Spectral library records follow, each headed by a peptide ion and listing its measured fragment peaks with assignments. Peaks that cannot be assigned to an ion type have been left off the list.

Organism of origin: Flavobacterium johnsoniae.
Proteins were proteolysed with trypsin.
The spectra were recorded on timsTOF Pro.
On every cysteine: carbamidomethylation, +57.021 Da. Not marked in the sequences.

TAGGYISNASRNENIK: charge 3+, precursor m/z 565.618
450.193;7% [b5+]  588.269;7% [b12-NH3++]  623.335;7% [y11++]  704.854;8% [y12++]  733.375;7% [y13++]  797.402;14% [y15++]  860.455;5% [y7+]  931.487;4% [y8+]  1045.550;4% [y9+]  1245.653;2% [y11+]
1522.763;100% [y14+]
Confidence: confident, 99%

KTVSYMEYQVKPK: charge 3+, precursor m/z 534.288
244.162;15% [y2+]  372.262;24% [y3+]  391.198;33% [YQV internal]  398.242;22% [b4-H2O+]  424.152;17% [YME internal]  437.241;29% [y7-H2O++]  446.253;21% [y7++]  453.279;13% [QVKP internal]  471.328;25% [y4+]  561.300;21% [b5-H2O+]
562.285;19% [b5-NH3+]  579.305;28% [b5+]  582.362;45% [y5-NH3+]  593.300;20% [y9++]  710.356;70% [b6+]  745.418;12% [y6-NH3+]  762.443;71% [y6+]  839.394;64% [b7+]  873.479;23% [y7-H2O+]  874.460;18% [y7-NH3+]
891.491;100% [y7+]
Confidence: confident, 99%

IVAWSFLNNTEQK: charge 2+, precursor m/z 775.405
284.193;20% [b3+]  386.197;43% [y3-H2O+]  733.345;50% [y6+]  766.902;30% [precursor-NH3++]  846.431;53% [y7+]  993.505;50% [y8+]  1028.503;23% [b9-NH3+]  1080.521;100% [y9+]  1337.672;47% [y11+]
Confidence: confident, 99%

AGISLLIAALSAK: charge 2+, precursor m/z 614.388
301.189;6% [a4+]  305.178;7% [y3+]  311.167;11% [b4-H2O+]  329.184;13% [b4+]  337.214;6% [y7++]  343.196;4% [AALS internal]  414.273;6% [a5+]  424.255;28% [b5-H2O+]  442.265;18% [b5+]  489.303;16% [y5+]
537.343;14% [b6-H2O+]  555.352;17% [b6+]  560.340;32% [y6+]  668.433;8% [b7+]  673.422;81% [y7+]  786.502;100% [y8+]  899.597;3% [y9+]  986.620;24% [y10+]
Confidence: confident, 99%